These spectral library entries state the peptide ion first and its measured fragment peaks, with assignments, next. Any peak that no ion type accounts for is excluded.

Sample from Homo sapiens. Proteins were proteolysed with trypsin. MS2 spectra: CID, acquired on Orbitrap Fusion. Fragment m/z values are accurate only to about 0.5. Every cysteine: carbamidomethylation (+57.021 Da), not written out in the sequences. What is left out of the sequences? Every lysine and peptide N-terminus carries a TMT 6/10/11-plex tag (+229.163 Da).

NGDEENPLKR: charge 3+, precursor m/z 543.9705
m=371.9 i=24 "y(4)++"
m=429.1 i=100 "y(5)++"
m=493.3 i=31 "y(6)++ or b(7)++"
m=516.3 i=58 "b(3)"
m=517.4 i=17 "b(3) isotope"
m=532.6 i=68 "y(2)"
m=558.2 i=96 "y(7)++"
m=643.8 i=15 "y(9)++"
m=645.3 i=23 "b(4) or y(3)"
ID confidence: confident, 99%

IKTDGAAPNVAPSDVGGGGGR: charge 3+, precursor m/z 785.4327
m=458.9 i=61 "b(4)++"
m=460.2 i=7 "y(6)"
m=487.3 i=7 "b(5)++"
m=523.0 i=29 "b(6)++"
m=558.4 i=57 "b(7)++"
m=607.0 i=5 "b(8)++"
m=620.4 i=16 "y(14)++"
m=664.1 i=53 "b(9)++"
m=713.7 i=73 "b(10)++"
m=740.4 i=12 "b(11)-NH3++ or b(11)-H2O++"
m=749.2 i=100 "b(11)++"
m=761.2 i=8 "y(9)"
m=898.8 i=10 "b(14)++"
m=916.5 i=7 "b(4)"
m=929.4 i=50 "y(11)"
m=1006.3 i=8 "y(20)++"
m=1028.2 i=9 "y(12)"
m=1044.3 i=10 "b(6)"
m=1090.9 i=6 "b(20)++"
m=1098.5 i=13 "b(7)-NH3"
m=1115.4 i=42 "b(7)"
m=1116.5 i=15 "b(7) isotope"
m=1239.3 i=22 "y(14)"
m=1240.5 i=11 "y(14) isotope"
m=1438.6 i=12 "y(17)"
m=1439.6 i=6 "y(17) isotope"
ID confidence: confident, 99%